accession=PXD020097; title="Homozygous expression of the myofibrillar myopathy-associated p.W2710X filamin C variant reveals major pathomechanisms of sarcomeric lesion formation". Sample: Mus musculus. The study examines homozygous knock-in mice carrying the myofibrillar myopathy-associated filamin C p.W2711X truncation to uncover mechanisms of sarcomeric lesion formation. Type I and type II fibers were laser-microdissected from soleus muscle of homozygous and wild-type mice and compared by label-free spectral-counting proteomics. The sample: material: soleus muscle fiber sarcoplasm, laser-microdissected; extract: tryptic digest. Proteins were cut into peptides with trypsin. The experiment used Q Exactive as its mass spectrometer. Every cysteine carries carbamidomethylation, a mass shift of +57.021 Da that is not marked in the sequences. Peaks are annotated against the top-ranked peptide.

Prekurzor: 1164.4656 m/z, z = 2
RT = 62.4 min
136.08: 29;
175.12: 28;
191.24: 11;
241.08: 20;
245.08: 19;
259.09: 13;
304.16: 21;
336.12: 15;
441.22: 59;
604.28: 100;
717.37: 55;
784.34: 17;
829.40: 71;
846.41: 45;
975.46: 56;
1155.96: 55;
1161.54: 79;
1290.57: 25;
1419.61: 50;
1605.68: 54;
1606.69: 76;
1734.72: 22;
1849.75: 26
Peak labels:
- 175.12: y1
- 304.16: y2
- 441.22: y3
- 604.28: y4
- 717.37: y5
- 846.41: y6
- 975.46: y7
- 1161.54: y8
- 1290.57: y9
- 1419.61: y10
- 1605.68: y12
- 1734.72: y13
- 1849.75: y14
- 259.09: b2
- 241.08: b2-18
- 1155.96: precursor-17(2+)
- 245.08: int. DE
- 336.12: int. GYD
- 136.08: imm. Y
- 1606.69: y12 iso1
Best hit: EEGYDEGEEEWEEIYHER 0.99
Formula: C100H134N24O41; Theoretical neutral mass: 2326.9138 Da; Error: +1.2 ppm; Cleavages seen: 14 of 17; Protein: Titin (Ttn, A2ASS6); Protein positions: 10017-10034; Species: Mus musculus